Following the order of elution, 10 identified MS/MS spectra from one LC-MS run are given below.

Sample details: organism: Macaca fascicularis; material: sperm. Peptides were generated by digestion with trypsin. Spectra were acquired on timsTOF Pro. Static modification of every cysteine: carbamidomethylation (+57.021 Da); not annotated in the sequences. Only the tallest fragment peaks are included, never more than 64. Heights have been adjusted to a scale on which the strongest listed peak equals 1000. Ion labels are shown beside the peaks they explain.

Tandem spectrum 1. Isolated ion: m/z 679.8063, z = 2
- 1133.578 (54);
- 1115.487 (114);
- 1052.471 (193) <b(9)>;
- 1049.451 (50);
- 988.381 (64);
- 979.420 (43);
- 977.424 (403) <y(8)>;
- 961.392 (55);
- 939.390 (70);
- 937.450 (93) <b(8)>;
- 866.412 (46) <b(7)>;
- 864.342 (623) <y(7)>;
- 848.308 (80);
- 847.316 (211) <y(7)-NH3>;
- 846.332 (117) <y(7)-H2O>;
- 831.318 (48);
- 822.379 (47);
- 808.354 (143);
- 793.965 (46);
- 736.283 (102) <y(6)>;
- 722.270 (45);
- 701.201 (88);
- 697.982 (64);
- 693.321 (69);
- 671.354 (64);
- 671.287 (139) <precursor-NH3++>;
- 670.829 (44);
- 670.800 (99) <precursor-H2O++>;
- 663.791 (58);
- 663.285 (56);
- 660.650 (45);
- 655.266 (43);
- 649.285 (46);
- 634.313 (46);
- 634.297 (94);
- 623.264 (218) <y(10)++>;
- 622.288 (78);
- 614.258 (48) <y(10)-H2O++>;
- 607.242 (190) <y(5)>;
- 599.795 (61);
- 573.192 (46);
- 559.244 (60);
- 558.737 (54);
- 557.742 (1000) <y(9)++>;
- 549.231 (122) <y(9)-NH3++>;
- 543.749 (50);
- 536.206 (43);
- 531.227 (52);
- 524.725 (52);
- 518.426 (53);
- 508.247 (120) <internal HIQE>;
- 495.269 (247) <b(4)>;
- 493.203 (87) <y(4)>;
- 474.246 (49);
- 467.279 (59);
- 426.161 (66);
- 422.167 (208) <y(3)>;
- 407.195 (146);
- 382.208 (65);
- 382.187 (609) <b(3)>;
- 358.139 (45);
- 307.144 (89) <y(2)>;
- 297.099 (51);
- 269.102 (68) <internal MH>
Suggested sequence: LMHIQENADCK (confidence 0.99)
Mods: only the fixed ones; Formula: C55H91N17O19S2; Matched intensity: 66%; Bonds covered: 9 of 10

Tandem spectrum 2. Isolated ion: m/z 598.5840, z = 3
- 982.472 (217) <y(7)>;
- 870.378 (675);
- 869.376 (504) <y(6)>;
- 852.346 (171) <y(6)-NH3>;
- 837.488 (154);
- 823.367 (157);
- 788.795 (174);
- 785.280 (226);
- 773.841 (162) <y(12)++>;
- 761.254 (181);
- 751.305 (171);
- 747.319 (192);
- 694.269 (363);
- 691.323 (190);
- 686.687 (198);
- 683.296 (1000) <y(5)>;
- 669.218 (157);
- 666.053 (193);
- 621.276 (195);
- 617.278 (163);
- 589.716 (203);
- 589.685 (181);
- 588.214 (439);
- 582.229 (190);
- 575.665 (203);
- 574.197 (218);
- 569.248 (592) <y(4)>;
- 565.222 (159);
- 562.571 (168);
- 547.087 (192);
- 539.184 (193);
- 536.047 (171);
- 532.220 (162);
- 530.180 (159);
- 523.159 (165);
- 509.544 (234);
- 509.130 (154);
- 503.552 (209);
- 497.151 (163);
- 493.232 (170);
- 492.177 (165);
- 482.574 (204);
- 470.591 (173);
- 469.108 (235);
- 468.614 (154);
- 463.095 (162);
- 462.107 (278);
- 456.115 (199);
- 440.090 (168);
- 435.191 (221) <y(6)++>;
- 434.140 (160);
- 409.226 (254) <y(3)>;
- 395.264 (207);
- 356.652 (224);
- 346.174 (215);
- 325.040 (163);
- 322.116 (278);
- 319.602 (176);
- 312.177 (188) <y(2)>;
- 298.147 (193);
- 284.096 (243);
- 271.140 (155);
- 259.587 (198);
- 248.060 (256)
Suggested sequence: CSGQESYLWNCPHR (confidence 0.90)
Mods: only the fixed ones; Formula: C75H108N24O24S2; Matched intensity: 23%; Bonds covered: 7 of 13

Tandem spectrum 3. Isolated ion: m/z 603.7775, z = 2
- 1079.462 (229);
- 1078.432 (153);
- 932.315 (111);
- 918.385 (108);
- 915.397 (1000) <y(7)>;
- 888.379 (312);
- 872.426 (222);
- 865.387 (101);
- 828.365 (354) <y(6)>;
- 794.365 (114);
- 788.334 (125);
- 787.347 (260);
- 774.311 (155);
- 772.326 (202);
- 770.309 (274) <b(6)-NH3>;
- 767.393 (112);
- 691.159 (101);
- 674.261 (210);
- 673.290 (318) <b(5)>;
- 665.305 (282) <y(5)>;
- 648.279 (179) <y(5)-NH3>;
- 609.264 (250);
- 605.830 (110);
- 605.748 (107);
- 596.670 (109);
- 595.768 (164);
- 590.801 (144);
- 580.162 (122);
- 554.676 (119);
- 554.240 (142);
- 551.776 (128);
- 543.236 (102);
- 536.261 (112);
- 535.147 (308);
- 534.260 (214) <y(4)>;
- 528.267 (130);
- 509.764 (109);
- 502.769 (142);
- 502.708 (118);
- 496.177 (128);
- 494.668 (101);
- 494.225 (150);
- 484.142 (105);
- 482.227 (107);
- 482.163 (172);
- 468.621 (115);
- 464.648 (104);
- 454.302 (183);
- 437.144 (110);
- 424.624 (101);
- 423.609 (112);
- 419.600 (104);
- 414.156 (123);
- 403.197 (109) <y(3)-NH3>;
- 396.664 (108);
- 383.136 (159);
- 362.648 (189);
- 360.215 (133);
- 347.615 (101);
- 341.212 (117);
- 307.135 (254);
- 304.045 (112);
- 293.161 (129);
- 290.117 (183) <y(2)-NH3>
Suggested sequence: KYSYMNICK (confidence 0.99)
Mods: only the fixed ones; Formula: C53H83N13O15S2; Matched intensity: 27%; Bonds covered: 4 of 8

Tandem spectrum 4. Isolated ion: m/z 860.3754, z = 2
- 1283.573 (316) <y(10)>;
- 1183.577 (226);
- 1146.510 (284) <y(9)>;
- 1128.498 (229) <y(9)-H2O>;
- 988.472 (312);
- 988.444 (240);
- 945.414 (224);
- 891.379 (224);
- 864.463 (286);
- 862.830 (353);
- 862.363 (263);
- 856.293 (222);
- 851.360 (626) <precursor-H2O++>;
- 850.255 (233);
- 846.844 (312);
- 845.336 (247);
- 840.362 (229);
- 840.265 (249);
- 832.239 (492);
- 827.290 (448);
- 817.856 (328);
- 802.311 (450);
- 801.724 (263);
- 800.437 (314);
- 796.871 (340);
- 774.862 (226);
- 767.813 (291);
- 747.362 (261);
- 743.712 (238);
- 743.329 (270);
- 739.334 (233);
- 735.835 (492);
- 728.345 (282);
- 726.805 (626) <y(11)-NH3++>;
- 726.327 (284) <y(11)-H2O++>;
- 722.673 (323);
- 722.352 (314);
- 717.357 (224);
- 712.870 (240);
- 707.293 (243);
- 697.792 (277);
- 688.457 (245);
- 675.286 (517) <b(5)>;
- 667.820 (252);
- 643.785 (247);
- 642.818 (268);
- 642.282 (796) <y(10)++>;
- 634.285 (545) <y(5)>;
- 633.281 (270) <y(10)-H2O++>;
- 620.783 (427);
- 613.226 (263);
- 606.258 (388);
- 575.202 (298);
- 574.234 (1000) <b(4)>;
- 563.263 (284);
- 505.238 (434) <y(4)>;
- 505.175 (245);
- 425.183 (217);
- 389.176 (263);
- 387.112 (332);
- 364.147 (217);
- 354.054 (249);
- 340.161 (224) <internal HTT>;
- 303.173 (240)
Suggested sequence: SYWHTTFYEGSWR (confidence 0.90)
Mods: none; Formula: C82H102N20O22; Matched intensity: 30%; Bonds covered: 5 of 12

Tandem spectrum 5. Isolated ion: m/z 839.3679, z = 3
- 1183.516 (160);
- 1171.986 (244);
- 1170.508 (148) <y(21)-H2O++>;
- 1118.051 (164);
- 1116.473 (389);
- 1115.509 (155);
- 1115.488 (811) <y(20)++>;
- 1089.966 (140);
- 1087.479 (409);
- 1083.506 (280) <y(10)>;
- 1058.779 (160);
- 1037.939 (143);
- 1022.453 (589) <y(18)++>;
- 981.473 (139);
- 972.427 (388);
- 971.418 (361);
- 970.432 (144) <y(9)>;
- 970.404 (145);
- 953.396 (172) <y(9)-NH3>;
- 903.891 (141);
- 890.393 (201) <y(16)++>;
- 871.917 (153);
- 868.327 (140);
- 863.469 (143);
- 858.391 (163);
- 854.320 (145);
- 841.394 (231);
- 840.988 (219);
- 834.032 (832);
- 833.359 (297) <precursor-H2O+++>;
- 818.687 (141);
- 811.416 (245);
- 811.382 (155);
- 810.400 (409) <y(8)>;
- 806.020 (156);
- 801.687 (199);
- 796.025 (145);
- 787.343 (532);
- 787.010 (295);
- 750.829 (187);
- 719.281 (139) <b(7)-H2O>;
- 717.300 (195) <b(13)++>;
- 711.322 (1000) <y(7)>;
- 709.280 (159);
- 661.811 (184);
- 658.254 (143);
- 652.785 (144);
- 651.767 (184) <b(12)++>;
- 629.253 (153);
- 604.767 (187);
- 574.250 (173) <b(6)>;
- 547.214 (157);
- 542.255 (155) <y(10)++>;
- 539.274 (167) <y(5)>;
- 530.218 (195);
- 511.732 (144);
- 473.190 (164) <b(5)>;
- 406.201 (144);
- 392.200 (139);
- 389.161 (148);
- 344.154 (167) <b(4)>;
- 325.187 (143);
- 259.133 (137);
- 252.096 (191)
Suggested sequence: TGQGETYAVHEEMLCVGDFSTGK (confidence 0.90)
Mods: only the fixed ones; Formula: C106H162N28O39S2; Matched intensity: 36%; Bonds covered: 11 of 22

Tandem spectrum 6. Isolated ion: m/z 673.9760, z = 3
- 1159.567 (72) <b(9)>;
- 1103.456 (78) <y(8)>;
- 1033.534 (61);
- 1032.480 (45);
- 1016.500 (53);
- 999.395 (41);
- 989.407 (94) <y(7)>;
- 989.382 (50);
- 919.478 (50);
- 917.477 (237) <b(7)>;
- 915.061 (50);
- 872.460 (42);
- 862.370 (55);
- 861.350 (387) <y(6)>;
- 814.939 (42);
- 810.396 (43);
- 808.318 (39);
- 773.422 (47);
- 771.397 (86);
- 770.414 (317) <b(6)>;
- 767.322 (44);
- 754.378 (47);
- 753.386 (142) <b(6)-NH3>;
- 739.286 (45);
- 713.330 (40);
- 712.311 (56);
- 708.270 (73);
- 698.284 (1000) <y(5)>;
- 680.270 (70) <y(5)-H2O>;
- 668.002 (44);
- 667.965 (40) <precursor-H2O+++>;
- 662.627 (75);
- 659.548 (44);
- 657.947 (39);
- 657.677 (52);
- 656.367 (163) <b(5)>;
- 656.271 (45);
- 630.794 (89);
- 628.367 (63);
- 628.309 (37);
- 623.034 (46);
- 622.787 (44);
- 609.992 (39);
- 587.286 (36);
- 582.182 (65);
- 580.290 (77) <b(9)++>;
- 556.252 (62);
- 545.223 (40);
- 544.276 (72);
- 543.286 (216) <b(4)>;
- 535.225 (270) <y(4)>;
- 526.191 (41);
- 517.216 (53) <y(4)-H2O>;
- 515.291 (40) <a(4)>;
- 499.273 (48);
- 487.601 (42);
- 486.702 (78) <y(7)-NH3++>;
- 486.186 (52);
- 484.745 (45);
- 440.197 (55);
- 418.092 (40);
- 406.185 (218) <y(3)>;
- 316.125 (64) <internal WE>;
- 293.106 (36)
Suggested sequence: KWEVLNFNQYYEACR (confidence 0.99)
Mods: only the fixed ones; Formula: C92H130N24O26S; Matched intensity: 62%; Bonds covered: 9 of 14

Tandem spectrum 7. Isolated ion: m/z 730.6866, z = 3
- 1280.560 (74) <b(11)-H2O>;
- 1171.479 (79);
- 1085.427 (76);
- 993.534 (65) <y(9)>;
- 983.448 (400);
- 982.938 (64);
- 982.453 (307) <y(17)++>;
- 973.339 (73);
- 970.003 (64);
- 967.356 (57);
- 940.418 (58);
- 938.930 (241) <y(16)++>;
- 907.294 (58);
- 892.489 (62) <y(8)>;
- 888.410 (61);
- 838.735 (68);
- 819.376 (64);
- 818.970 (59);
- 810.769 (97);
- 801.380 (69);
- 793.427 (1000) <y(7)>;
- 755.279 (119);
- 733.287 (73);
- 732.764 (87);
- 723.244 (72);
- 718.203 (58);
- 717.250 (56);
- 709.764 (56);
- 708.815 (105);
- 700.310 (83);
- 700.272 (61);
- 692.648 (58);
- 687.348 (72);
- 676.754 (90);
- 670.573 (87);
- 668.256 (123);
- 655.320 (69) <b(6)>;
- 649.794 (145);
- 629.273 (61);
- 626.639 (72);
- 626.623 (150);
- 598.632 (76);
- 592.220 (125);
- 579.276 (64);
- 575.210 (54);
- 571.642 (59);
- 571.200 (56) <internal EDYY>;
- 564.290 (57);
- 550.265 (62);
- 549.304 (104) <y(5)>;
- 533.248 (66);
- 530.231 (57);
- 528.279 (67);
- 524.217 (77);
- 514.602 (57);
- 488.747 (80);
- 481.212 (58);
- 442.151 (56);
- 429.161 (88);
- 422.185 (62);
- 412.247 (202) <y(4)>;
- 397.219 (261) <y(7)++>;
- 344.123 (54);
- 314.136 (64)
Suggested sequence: LISPEDYYTDTVPFHPAPK (confidence 0.90)
Mods: none; Formula: C103H148N22O31; Matched intensity: 36%; Bonds covered: 8 of 18

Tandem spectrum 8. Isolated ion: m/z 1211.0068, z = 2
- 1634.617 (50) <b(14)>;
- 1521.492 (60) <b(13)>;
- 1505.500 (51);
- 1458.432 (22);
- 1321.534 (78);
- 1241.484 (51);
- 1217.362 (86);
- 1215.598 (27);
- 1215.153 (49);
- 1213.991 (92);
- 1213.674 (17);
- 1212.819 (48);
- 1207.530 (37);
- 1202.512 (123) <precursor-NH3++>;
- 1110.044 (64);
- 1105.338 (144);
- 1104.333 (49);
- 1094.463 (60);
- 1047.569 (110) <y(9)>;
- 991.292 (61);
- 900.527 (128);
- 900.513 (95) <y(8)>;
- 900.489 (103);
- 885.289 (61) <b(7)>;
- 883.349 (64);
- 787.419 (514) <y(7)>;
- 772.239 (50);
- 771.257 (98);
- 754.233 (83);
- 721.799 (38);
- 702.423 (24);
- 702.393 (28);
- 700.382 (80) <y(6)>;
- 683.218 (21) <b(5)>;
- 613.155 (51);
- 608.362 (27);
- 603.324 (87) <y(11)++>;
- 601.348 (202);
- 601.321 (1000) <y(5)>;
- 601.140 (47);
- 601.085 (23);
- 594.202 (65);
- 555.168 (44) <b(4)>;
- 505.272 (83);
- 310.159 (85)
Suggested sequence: SFCCQSDGCNSAFLSVPLTDR (confidence 0.90)
Mods: only the fixed ones; Formula: C99H153N29O36S3; Matched intensity: 51%; Bonds covered: 9 of 20

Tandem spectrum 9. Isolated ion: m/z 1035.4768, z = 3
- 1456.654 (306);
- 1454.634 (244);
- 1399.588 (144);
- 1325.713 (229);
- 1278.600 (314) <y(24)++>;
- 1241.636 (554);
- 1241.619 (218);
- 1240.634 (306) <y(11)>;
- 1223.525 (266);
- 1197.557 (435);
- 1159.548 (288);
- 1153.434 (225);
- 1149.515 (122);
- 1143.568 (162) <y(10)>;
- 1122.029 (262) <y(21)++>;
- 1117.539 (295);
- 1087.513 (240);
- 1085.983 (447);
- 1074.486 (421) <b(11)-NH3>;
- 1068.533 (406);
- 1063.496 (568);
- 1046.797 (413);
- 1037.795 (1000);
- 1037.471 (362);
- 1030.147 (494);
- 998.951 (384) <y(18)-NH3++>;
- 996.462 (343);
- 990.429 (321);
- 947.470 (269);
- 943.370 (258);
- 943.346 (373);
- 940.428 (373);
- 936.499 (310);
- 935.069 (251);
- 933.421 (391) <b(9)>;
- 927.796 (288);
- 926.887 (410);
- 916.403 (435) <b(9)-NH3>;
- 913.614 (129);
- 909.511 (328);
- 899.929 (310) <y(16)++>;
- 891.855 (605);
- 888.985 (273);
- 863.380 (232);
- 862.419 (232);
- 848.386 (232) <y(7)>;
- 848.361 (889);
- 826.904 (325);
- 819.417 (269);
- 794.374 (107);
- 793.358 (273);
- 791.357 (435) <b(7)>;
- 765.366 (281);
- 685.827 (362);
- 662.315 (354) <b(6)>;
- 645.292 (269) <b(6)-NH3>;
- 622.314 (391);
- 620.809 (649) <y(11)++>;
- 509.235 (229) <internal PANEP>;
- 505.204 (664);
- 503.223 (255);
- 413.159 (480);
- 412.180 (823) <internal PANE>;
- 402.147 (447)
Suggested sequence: DAQSFLEAAGTTNFPANEPPVVPDESCLK (confidence 0.90)
Mods: only the fixed ones; Formula: C135H206N34O48S; Matched intensity: 26%; Bonds covered: 9 of 28

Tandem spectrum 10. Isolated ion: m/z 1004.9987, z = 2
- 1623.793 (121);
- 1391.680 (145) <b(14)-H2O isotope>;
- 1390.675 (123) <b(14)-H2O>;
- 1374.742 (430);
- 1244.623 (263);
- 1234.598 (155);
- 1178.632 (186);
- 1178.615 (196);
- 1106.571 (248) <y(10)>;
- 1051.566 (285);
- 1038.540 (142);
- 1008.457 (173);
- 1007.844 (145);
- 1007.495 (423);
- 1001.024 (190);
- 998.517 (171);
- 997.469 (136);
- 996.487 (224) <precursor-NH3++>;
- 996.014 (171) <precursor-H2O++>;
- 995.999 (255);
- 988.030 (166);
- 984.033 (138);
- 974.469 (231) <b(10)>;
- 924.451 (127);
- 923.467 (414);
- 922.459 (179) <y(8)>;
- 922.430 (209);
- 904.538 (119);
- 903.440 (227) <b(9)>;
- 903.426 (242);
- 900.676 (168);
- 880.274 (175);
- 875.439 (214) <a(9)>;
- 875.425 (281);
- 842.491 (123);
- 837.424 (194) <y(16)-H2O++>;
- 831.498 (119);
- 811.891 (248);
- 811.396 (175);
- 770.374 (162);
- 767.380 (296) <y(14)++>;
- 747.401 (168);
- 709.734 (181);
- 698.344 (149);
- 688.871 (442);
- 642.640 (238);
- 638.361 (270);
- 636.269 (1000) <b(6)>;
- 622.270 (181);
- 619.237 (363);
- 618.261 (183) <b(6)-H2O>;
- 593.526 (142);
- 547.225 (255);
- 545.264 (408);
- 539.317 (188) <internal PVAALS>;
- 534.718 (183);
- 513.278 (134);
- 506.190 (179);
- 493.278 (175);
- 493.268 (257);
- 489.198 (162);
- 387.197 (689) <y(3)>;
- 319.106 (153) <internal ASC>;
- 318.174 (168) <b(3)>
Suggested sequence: LFGASCPVAALSSFLTPDR (confidence 0.90)
Mods: only the fixed ones; Formula: C90H141N23O27S; Matched intensity: 32%; Bonds covered: 7 of 18